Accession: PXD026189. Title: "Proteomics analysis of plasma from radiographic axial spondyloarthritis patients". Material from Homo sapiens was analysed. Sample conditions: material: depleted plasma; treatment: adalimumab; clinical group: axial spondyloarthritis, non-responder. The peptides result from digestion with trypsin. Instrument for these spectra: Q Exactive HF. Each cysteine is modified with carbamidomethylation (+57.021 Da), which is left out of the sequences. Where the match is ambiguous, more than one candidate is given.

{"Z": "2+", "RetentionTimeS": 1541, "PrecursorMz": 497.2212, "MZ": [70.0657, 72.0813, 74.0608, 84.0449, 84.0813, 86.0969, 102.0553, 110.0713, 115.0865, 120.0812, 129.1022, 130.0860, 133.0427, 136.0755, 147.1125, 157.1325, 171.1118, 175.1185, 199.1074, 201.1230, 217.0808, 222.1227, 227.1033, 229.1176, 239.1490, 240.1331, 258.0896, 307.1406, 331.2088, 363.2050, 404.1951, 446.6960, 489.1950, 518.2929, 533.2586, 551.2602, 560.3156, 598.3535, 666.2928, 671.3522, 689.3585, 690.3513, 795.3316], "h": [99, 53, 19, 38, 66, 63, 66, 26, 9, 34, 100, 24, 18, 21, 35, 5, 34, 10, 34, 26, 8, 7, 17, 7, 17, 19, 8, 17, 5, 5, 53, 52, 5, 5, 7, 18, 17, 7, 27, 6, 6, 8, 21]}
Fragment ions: [(147.1125, "y1 +K"), (307.1406, "y2 +C"), (404.1951, "y3 +P"), (551.2602, "y4 +F"), (666.2928, "y5 +N(deam)"), (795.3316, "y6 +E"), (446.6960, "y7++ +P"), (199.1074, "b2 +TP"), (129.1022, "y1-H2O"), (130.0860, "y1-NH3"), (74.0608, "a1"), (171.1118, "a2"), (227.1033, "int(PE)"), (258.0896, "int(PC)"), (489.1950, "int(PEN(deam)F)"), (70.0657, "imm P"), (84.0449, "imm E-H2O"), (84.0813, "imm K-NH3"), (102.0553, "imm E"), (120.0812, "imm F"), (133.0427, "imm C(cam)")]
Sequence: TPEN(deam)FPCK
Match confidence: 99%
PTMs: deamidation on N4
Formula: C43H64N10O15S
Calculated monoisotopic mass: 992.4273 Da
Intensity explained: 70%
Backbone bonds with an ion: 7 of 7
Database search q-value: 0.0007
Source protein: Plasminogen (PLG, P00747)
Residues whose order the peaks leave open: none